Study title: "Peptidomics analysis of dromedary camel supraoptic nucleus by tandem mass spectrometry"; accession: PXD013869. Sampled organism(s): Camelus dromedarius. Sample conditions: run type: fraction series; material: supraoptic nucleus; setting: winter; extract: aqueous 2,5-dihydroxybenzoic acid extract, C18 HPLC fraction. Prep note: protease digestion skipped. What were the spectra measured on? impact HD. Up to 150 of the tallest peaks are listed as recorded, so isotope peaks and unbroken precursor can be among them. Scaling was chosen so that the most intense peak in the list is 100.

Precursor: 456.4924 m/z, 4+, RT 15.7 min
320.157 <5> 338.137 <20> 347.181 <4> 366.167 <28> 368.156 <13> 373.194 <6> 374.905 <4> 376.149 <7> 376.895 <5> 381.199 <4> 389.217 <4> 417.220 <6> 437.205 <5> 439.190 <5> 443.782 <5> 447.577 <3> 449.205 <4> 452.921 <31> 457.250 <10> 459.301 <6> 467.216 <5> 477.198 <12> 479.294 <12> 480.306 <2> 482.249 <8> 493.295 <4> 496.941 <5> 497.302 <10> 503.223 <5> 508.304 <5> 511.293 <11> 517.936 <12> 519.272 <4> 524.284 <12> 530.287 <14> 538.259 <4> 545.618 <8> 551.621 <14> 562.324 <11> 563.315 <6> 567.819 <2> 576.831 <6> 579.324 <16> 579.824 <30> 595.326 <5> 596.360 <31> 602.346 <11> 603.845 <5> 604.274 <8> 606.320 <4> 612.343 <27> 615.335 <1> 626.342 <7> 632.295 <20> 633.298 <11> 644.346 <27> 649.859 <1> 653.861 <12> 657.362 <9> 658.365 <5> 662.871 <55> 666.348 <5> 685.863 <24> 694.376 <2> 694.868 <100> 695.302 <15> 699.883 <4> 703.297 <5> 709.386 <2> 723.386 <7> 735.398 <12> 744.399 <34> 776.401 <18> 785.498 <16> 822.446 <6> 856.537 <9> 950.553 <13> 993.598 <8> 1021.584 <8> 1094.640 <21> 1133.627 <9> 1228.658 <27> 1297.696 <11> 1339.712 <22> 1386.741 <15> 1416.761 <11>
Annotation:
338.137: y3
366.167: int. TYT
368.156: int. TEH
417.220: b4-H2O
437.205: y4
439.190: int. TEHA
479.294: y9-CH4SO++
493.295: int. HAKR
511.293: y9++
517.936: y13+++
538.259: y5
551.621: y14+++
579.824: y10++
602.346: y6-CH4SO
612.343: y11-CH4SO++
644.346: y11++
662.871: y12-CH4SO++
666.348: y6
685.863: y12-H2O++
694.868: y12++
744.399: y13-CH4SO++
776.401: y13++
822.446: y7
950.553: y8
1021.584: y9
1094.640: y10-CH4SO
1386.741: b12
Candidates, best first:
  AVTYTEHAKRKTVTAM(+15.99) (prob. 99%)
Formula: C78H131N23O25S
Theoretical neutral mass: 1821.9407 Da
Explained intensity: 51%
Cleavages seen: 12 of 15
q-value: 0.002
Measured neutral mass: 1821.940 Da